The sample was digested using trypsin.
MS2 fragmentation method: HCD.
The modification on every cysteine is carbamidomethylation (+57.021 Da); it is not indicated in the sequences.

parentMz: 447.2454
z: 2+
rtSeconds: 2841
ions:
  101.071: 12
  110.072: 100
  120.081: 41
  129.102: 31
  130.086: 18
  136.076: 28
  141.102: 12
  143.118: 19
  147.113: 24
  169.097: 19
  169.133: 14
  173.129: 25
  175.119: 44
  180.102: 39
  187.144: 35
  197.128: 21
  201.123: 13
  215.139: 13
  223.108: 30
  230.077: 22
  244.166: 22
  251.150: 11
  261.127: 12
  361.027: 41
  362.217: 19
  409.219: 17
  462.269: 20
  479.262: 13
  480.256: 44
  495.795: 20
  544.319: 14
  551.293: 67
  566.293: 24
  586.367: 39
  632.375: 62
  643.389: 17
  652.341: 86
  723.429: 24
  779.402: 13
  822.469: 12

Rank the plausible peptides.
1. AGLTAAYAR - 99%

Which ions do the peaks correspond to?
101.071 [a2], 136.076 [imm. Y], 175.119 [y1], 409.219 [y3], 480.256 [y4], 551.293 [y5], 652.341 [y6]

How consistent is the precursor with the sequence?
The calculated m/z comes out at 447.2456, for an error of -0.5 ppm.